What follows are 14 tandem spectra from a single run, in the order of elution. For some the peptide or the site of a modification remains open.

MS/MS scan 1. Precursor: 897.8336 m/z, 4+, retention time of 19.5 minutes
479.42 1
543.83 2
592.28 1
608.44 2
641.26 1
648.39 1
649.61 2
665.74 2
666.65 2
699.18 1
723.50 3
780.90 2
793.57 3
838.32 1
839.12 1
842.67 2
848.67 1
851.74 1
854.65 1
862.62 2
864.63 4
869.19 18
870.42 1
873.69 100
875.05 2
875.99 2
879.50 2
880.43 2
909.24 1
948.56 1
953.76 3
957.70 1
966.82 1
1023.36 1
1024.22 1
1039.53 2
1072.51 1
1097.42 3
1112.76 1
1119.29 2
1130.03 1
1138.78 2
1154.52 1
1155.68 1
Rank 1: HGRQGYEEEEDDDDDDGDDDS[Phospho]TEHVHQAHR
Conf.: 70%
Also possible: HGRQGYEEEEDDDDDDGDDDST[Phospho]EHVHQAHR - 20%
Same sequence; the site is what is uncertain.
Peak annotations, taking the likeliest candidate: y14^2 = 842.67 | b9^2 = 543.83 | b12^2 = 723.50 | b16^2 = 953.76 | y14-H3PO4^2 = 793.57 | p-H3PO4^4 = 873.69

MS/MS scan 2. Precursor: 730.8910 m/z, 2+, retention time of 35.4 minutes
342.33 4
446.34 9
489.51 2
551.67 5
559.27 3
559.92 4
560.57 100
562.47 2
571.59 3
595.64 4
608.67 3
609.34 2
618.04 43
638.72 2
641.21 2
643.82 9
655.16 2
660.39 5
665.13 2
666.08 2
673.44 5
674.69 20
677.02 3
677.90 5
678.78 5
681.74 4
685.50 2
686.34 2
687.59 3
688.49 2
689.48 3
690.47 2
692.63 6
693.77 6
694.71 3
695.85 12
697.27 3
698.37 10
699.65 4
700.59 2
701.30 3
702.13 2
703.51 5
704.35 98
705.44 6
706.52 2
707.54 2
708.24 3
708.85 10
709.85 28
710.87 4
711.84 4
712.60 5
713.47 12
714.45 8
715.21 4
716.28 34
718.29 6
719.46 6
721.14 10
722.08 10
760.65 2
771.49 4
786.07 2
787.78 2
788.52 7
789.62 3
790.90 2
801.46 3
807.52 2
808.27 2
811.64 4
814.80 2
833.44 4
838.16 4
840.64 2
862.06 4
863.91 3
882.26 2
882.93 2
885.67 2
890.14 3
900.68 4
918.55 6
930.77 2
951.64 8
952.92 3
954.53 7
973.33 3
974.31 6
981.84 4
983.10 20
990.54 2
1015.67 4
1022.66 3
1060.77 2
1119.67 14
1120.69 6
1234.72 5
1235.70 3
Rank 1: ILDPAYQVDK[Carbamidomethyl]GGK
Conf.: 65%
Also possible: ILDPAYQVDKGGK[Carbamidomethyl] - 5%; something unlisted - 30%
Same sequence; the site is what is uncertain.
Peak annotations, taking the likeliest candidate: y4 = 446.34 | y6 = 660.39 | y7 = 788.52 | y8 = 951.64 | y9 = 1022.66 | y10 = 1119.67 | y10^2 = 560.57 | y11 = 1234.72 | y11^2 = 618.04 | y12^2 = 674.69 | b3 = 342.33 | b6 = 673.44 | b7 = 801.46 | b8 = 900.68 | b9 = 1015.67 | y7-NH3 = 771.49 | y7 M+1 = 789.62 | y10 M+1 = 1120.69 | y11 M+1 = 1235.70

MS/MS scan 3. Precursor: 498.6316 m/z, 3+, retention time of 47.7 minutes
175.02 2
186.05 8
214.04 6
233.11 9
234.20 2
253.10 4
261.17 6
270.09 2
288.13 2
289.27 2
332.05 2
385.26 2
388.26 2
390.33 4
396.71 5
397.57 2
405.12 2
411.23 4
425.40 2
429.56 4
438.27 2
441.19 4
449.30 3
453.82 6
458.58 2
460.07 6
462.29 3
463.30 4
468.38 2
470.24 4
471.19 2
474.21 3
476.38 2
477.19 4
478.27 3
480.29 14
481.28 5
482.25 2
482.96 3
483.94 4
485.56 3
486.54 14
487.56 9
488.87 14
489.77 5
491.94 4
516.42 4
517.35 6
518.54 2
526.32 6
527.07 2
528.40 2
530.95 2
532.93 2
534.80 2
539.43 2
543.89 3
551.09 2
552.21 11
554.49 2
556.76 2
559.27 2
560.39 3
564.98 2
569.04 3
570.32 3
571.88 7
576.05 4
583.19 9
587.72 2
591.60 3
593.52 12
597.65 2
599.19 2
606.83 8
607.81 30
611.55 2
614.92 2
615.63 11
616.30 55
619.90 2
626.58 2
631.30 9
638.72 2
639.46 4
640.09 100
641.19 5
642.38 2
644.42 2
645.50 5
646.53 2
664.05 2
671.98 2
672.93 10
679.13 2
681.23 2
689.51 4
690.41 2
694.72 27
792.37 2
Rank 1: no reliable match

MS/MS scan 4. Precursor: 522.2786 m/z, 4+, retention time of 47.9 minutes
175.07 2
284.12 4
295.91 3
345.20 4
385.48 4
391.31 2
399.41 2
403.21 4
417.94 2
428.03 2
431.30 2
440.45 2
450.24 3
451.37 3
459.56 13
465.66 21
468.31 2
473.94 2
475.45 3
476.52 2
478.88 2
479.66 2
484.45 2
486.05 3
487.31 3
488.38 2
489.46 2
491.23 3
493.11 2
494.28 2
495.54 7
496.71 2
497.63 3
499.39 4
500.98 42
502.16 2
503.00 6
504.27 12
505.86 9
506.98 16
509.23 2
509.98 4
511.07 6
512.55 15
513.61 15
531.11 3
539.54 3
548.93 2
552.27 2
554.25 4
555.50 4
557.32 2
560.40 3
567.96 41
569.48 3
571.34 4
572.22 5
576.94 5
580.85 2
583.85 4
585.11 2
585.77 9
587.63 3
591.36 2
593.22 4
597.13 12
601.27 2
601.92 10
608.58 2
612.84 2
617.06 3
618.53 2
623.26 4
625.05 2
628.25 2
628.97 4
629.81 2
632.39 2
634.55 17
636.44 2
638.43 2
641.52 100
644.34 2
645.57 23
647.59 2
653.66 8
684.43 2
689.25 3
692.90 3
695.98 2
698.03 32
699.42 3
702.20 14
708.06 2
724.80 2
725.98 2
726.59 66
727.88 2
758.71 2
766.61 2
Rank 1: K[Carbamidomethyl]GAEKLLGSLDIDHNQYK
Conf.: 20%
Also possible: [Carbamidomethyl]-KGAEKLLGSLDIDHNQYK - 20%; KGAEK[Carbamidomethyl]LLGSLDIDHNQYK - 15%; KGAE[Carbamidomethyl]KLLGSLDIDHNQYK - 10%; something unlisted - 35%
Same sequence; the site is what is uncertain.
Peak annotations, taking the likeliest candidate: y5 = 689.25 | y7^2 = 459.56 | y11^2 = 645.57 | y12^2 = 702.20 | y17^3 = 634.55 | b5 = 571.34 | b14^3 = 512.55 | b11^2 or y15-H2O^3 = 585.77 | b12^2 or b17-H2O^3 = 641.52

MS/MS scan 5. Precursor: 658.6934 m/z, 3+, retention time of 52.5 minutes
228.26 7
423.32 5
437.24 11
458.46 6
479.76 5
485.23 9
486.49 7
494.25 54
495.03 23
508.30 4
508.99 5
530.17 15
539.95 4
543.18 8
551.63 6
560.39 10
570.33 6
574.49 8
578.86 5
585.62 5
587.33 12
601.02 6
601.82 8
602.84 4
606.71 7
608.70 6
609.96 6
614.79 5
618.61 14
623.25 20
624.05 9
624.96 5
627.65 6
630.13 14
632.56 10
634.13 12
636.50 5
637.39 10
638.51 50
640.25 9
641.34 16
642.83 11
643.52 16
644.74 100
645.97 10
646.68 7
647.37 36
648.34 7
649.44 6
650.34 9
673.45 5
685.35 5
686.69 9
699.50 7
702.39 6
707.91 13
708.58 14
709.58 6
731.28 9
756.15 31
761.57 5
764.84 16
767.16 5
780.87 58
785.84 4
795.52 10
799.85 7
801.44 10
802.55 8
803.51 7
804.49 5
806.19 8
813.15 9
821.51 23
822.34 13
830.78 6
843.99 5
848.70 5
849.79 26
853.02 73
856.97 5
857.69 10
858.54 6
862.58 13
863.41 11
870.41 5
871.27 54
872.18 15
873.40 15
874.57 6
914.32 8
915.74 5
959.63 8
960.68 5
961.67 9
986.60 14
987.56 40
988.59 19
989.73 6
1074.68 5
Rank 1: LRN[Deamidated]WHHGLSAQILNVKS
Conf.: 95%
Also possible: none close
Peak annotations: y7 = 801.44 | y12^2 = 634.13 | y14^2 = 795.52 | y15^2 = 853.02 | b9^2 = 551.63 | b10^2 = 587.33 | b14^2 = 821.51 | b15^2 = 871.27 | b12^2 or b5 = 707.91

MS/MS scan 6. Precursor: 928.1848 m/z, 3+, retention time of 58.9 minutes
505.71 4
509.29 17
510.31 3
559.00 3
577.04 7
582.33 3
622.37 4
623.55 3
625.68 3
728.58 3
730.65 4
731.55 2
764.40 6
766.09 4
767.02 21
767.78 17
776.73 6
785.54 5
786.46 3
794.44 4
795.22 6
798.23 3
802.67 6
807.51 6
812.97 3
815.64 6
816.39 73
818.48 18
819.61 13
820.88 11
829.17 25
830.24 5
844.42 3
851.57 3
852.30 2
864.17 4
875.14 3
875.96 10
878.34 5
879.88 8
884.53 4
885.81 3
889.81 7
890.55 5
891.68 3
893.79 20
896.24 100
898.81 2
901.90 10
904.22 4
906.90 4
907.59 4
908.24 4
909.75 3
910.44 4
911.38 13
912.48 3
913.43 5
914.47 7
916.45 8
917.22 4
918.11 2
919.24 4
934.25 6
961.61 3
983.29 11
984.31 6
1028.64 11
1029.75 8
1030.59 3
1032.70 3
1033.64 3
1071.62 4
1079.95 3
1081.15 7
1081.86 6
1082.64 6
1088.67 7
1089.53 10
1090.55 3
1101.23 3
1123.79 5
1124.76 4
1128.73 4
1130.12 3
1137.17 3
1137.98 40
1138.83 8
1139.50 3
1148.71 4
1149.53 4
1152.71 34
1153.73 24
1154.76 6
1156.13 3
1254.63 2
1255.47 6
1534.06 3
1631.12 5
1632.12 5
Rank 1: SKRPIPISTTAPPIQS[Phospho]PLPVIPHQK
Conf.: 98%
Also possible: none close
Peak annotations: y4 = 509.29 | y5 = 622.37 | y7 = 818.48 | y9 = 1028.64 | y14^2 = 816.39 | y16^2 = 901.90 | y20^2 = 1101.23 | b5 = 582.33 | b11 = 1152.71 | b15^2 = 794.44 | b18^2 = 983.29 | b20^2 = 1081.15 | b21^2 = 1137.98 | y14-H3PO4^2 = 767.02 | b16-H3PO4^2 = 829.17 | b18-H3PO4^2 = 934.25 | b21-H3PO4^2 = 1088.67 | b22-H3PO4^2 = 1137.17 | y4 M+1 = 510.31 | y9 M+1 = 1029.75 | b11 M+1 = 1153.73

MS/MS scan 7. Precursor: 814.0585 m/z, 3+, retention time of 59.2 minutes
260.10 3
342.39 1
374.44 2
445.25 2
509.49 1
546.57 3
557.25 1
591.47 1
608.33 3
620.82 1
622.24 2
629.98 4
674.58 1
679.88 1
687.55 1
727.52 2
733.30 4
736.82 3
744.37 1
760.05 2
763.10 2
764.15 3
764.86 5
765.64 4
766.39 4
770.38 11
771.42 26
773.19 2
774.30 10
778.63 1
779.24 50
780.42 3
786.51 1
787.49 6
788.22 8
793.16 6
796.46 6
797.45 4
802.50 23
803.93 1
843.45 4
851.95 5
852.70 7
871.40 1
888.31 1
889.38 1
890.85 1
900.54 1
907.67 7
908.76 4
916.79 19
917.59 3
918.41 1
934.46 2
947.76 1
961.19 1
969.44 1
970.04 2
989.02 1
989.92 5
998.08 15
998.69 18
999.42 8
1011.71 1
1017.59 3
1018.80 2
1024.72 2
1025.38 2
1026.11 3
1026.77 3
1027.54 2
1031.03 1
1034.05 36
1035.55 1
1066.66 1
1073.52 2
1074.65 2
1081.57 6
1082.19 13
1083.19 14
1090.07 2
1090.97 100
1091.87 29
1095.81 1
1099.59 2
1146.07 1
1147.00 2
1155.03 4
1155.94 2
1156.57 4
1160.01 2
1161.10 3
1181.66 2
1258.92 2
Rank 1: MEIDDLASNM[Oxidation]ETVSKAKGN[Deamidated]LEK
Conf.: 65%
Also possible: MEIDDLASN[Deamidated]M[Oxidation]ETVSKAKGNLEK - 5%; something unlisted - 30%
Same sequence; the site is what is uncertain.
Peak annotations, taking the likeliest candidate: y10 = 1074.65 | y19^2 = 1034.05 | y20^2 = 1090.97 | y21^2 = 1155.03 | b7 = 788.22 | b13^2 = 733.30 | b20^2 = 1083.19 | y14-H2O^2 = 774.30 | b7-NH3 = 771.42 | b7-H2O or y21^3 = 770.38

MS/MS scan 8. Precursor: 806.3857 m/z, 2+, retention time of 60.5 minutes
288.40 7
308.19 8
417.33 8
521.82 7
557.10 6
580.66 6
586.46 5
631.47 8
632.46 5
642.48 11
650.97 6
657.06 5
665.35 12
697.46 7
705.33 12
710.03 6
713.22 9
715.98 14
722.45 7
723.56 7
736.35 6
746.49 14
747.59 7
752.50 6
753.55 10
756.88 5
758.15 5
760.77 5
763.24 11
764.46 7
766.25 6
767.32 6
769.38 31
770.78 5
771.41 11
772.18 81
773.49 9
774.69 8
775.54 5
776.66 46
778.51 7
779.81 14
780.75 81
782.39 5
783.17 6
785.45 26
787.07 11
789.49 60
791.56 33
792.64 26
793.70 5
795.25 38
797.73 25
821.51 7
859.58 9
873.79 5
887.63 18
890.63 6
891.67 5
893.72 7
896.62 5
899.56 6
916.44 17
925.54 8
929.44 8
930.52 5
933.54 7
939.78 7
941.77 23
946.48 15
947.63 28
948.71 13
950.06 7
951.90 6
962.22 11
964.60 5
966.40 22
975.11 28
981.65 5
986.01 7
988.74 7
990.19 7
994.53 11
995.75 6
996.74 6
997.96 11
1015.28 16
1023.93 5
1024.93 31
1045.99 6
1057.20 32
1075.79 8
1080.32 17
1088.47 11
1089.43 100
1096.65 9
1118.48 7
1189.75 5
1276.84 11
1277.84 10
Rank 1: [Carbamidomethyl]-MFSNQGVC[Carbamidomethyl]TLEIR
Conf.: 25%
Also possible: M[Carbamidomethyl]FSNQGVC[Carbamidomethyl]TLEIR - 10%; something unlisted - 65%
Same sequence; the site is what is uncertain.
Peak annotations, taking the likeliest candidate: y3 = 417.33 | y5 = 631.47 | y6 = 791.56 | y8 = 947.63 | y11 = 1276.84 | b5 = 665.35 | b6 = 722.45 | b7 = 821.51 | y6-H2O = 773.49 | y8-H2O = 929.44 | b6-NH3 = 705.33 | a2 = 308.19 | y8 M+1 = 948.71 | y11 M+1 = 1277.84

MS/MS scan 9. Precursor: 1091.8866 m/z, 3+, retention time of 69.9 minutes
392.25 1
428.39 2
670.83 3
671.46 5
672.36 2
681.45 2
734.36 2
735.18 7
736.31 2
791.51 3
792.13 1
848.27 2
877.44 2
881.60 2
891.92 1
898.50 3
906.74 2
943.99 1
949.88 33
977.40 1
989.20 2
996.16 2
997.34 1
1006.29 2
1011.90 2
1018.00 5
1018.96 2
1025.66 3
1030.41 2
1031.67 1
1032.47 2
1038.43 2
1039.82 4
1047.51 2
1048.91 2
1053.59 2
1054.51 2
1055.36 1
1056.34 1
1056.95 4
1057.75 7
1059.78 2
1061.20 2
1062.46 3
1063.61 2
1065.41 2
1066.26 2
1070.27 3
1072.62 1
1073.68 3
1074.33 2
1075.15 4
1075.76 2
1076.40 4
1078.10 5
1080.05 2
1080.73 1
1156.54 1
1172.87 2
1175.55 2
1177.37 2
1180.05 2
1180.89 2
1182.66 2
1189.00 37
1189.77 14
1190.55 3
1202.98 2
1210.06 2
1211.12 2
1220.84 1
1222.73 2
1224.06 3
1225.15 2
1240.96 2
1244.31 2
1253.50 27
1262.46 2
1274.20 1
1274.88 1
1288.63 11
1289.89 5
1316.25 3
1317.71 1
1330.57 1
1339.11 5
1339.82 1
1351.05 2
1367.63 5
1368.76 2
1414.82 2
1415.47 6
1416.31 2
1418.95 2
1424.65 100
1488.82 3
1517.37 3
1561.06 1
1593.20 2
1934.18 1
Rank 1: GPSGEP[Oxidation]GTAGAP[Oxidation]GTAGPQGLLGAP[Oxidation]GILGLP[Oxidation]GSRGER
Conf.: 30%
Also possible: GP[Oxidation]SGEPGTAGAP[Oxidation]GTAGPQGLLGAP[Oxidation]GILGLP[Oxidation]GSRGER - 5%; something unlisted - 65%
Same sequence; the site is what is uncertain.
Peak annotations, taking the likeliest candidate: y10 = 1057.75 | y13^2 = 670.83 | y15^2 = 735.18 | y16^2 = 791.51 | y25^2 = 1189.00 | y26^2 = 1224.06 | y28^2 = 1288.63 | y31^3 = 949.88 | b11 = 898.50 | y31-H2O^2 = 1414.82

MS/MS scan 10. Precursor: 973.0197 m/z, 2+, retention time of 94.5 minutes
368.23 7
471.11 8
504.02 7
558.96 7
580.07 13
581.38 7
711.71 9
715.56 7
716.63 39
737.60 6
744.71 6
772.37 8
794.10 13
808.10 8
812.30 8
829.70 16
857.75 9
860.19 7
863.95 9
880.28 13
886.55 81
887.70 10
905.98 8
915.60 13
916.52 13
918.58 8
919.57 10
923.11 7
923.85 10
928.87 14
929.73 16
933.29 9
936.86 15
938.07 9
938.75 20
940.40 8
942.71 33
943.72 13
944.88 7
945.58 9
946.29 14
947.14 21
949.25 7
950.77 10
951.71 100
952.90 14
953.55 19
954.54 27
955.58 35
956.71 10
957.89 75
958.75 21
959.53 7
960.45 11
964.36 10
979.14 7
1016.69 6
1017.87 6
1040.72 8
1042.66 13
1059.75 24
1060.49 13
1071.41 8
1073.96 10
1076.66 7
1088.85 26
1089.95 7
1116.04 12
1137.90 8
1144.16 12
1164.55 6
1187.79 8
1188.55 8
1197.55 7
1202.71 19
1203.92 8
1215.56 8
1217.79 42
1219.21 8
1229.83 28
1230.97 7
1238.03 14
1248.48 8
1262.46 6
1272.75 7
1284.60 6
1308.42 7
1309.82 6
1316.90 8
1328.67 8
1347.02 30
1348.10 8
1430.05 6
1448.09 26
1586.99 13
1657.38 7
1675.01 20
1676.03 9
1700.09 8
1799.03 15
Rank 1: VK[Carbamyl]NLTEEMAGLDEIIVK
Conf.: 80%
Also possible: [Carbamyl]-VKNLTEEMAGLDEIIVK - 10%
Same sequence; the site is what is uncertain.
Peak annotations, taking the likeliest candidate: y6 = 716.63 | y7 = 829.70 | y8 = 886.55 | y9 = 957.89 | y10 = 1088.85 | y11 = 1217.79 | y12 = 1347.02 | y13 = 1448.09 | y15 = 1675.01 | y16^2 = 923.85 | b7 = 857.75 | b9 = 1059.75 | b11 = 1229.83 | b14 = 1586.99 | b14^2 = 794.10 | b15 = 1700.09 | b16 = 1799.03 | y13-H2O = 1430.05 | b3-NH3 = 368.23 | b5-H2O = 581.38 | b6-NH3 = 711.71 | b9-NH3 = 1042.66 | a12 = 1316.90 | p-H2O^2 = 964.36 | y8 M+1 = 887.70 | y9 M+1 = 958.75 | y10 M+1 = 1089.95 | b11 M+1 = 1230.97 | y12 M+1 = 1348.10 | y15 M+1 = 1676.03

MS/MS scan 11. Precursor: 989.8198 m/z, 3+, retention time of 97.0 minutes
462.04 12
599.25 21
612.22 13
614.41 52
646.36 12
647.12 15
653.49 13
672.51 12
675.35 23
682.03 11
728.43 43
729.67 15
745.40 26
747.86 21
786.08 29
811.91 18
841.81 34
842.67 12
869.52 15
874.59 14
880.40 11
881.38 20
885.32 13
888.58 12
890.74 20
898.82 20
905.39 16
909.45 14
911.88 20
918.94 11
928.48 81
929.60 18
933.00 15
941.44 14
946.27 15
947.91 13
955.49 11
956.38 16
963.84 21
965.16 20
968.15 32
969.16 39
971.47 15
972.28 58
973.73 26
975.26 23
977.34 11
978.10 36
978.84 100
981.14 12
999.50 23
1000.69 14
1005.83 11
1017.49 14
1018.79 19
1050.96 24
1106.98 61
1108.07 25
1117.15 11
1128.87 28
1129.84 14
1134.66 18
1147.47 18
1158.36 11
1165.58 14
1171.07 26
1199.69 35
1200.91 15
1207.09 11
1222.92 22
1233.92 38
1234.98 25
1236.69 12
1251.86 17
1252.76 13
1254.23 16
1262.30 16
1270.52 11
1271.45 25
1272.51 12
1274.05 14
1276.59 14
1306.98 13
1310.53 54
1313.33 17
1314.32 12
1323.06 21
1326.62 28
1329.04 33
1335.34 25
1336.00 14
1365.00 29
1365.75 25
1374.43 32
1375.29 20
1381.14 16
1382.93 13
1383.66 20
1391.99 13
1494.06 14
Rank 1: none found

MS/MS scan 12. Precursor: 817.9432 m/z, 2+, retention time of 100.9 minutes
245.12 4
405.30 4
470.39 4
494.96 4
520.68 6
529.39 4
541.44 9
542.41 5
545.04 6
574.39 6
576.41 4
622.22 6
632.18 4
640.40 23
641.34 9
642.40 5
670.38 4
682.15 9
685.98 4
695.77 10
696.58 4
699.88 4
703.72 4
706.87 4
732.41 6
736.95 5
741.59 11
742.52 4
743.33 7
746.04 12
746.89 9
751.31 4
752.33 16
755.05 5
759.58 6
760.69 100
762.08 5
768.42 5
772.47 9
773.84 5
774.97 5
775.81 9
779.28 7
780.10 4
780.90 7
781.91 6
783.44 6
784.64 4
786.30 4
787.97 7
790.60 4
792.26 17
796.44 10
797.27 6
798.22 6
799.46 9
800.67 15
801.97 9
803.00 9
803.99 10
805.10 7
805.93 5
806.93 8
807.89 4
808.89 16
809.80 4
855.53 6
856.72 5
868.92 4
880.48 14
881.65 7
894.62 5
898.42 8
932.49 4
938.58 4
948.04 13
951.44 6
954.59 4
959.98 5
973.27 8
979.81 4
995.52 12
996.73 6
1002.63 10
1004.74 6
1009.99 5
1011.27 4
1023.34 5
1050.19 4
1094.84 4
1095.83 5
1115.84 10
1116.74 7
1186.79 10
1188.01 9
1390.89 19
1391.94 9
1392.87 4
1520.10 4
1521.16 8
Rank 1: [Carbamidomethyl]-LKEIVTNFLAGFEP
Conf.: 60%
Also possible: LK[Carbamidomethyl]EIVTNFLAGFEP - 10%; LKE[Carbamidomethyl]IVTNFLAGFEP - 5%; something unlisted - 25%
Same sequence; the site is what is uncertain.
Peak annotations, taking the likeliest candidate: y2 = 245.12 | y8 = 894.62 | y9 = 995.52 | b4 = 541.44 | b5 = 640.40 | b6 = 741.59 | b7 = 855.53 | b8 = 1002.63 | b9 = 1115.84 | b10 = 1186.79 | b12 = 1390.89 | b13^2 = 760.69 | p-H2O^2 = 808.89 | b5 M+1 = 641.34 | b6 M+1 = 742.52 | b9 M+1 = 1116.74 | b12 M+1 = 1391.94

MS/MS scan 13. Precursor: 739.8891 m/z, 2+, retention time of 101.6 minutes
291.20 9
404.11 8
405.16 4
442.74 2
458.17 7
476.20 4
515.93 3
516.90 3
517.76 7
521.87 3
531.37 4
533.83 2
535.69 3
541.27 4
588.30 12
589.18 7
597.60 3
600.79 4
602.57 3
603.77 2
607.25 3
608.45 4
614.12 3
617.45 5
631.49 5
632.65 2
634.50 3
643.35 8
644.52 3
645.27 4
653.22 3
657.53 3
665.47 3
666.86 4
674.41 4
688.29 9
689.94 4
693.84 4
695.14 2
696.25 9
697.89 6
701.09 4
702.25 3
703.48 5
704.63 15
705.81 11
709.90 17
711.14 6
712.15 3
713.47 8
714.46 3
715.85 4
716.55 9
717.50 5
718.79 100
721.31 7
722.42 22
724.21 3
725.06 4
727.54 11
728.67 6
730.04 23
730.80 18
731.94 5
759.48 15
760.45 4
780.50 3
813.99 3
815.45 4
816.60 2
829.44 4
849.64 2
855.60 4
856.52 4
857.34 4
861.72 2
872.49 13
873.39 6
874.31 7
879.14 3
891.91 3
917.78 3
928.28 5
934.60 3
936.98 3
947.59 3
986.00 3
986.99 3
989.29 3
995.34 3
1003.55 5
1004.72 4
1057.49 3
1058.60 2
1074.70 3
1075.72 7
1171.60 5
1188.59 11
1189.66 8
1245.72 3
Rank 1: MSADAMLK[Carbamyl]ALLGSK
Conf.: 90%
Also possible: none close
Peak annotations: y3 = 291.20 | y4 = 404.11 | y6 = 588.30 | y7 = 759.48 | y8 = 872.49 | y9 = 1003.55 | y10 = 1074.70 | b5 = 476.20 | b6 = 607.25 | b11 = 1188.59 | b12 = 1245.72 | b5-H2O = 458.17 | y7 M+1 = 760.45 | y9 M+1 = 1004.72

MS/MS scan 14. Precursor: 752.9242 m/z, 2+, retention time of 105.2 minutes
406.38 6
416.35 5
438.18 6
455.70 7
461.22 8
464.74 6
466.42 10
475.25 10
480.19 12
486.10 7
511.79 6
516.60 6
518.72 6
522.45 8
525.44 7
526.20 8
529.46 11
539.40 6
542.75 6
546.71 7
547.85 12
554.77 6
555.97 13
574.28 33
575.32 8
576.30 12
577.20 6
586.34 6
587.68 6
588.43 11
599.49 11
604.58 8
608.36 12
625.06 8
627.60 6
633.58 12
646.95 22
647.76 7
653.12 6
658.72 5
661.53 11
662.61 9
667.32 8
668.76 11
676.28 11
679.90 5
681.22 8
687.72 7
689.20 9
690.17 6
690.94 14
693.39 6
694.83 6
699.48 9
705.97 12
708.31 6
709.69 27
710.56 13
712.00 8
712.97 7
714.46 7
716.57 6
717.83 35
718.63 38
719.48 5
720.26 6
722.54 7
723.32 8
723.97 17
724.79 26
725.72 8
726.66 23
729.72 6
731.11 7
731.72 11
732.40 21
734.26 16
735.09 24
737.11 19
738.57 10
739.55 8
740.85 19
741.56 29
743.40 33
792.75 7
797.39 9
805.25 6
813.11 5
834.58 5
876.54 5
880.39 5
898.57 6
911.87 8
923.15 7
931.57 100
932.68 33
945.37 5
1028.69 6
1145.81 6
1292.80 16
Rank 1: no confident match

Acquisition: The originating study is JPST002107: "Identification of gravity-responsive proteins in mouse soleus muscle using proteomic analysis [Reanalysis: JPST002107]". Taxonomy: Mus musculus. Proteomic study of mouse soleus muscle under altered gravity (spaceflight, hypergravity and hindlimb unloading) to find gravity-responsive proteins linked to muscle and bone loss. Muscles from male C57BL/6J mice were analysed against matched controls, and soluble and insoluble protein fractions appear to have been measured separately. Sample conditions: strain: C57BL/6J; material: soleus muscle; treatment: hindlimb unloading. The peptides result from digestion with trypsin. The measurements were made on LTQ Orbitrap Elite. MS2 resolution: low (0.5 m/z tolerance).